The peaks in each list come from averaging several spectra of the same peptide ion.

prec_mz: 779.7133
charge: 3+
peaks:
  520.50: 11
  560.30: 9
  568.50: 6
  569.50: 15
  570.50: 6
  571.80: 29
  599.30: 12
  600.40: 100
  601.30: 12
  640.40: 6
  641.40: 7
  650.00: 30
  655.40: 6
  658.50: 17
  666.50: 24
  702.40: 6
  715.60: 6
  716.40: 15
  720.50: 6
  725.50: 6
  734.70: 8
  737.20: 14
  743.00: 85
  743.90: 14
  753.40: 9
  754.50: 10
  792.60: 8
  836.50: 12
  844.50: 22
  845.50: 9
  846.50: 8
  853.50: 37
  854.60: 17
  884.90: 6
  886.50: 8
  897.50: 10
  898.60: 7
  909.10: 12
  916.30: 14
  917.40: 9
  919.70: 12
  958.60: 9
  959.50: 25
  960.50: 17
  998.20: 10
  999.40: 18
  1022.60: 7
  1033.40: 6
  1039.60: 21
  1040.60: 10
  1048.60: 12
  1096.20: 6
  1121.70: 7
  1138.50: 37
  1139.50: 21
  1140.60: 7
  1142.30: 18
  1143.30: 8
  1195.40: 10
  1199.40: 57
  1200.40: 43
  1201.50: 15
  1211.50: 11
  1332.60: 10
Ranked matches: {"LQNADLVVWVGPEM[Oxidation]EAFM[Oxidation]QK": "high"}
Calculated monoisotopic mass: 2336.1181 Da
Cleavages seen: 12 of 19
From protein: High-affinity zinc uptake system protein ZnuA (znuA, P39172)
Location: 72-91
Order not fixed by the main ion series: L1-Q2, N3-L6, P12-E13, M14-E15, M18-Q19
Peak identities:
m/z 640.40: y5
m/z 916.30: y7
m/z 1142.30: y9
m/z 571.80: y9^2
m/z 1199.40: y10
m/z 600.40: y10^2
m/z 650.00: y11^2
m/z 743.00: y12^2
m/z 792.60: y13^2
m/z 1048.60: y18^2
m/z 655.40: b6
m/z 754.50: b7
m/z 853.50: b8
m/z 1138.50: b10
m/z 1195.40: b11
m/z 884.90: b16^2
m/z 958.60: b17^2
m/z 1096.20: b19^2
m/z 702.40: b13-18^2
m/z 1039.60: b9 or y18-18^2
m/z 854.60: b8 isotope
m/z 917.40: y7 isotope
m/z 1139.50: b10 isotope
m/z 1143.30: y9 isotope
m/z 1200.40: y10 isotope

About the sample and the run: The specimen is from Escherichia coli. Tandem mass spectra were obtained by CID. Expect fragment mass errors of up to 0.5 m/z.